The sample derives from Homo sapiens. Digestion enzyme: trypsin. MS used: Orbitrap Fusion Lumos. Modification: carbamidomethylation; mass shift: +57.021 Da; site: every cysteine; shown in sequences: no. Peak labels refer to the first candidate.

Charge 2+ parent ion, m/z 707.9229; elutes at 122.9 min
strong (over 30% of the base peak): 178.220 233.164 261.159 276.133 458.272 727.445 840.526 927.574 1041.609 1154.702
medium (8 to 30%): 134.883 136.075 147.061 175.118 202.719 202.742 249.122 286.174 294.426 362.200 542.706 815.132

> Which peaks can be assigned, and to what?
175.118,y1+
458.272,y4+
727.445,y7+
840.526,y8+
927.574,y9+
1041.609,y10+
1154.702,y11+
261.159,b2+
233.164,a2+

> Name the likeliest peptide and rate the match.
LFINSIGIVPSVR
Conf.: confident

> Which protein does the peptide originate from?
Prenylcysteine oxidase 1 (PCYOX1, Q9UHG3), residues 378 to 390.

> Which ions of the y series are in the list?
y1, y4, y7, y8, y9, y10 and y11.

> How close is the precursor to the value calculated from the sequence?
-2.2 ppm, based on a calculated m/z of 707.9245.

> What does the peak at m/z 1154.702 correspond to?
What appears at m/z 1154.702 is y11+, namely the last 11 residues (INSIGIVPSVR), charge 1+.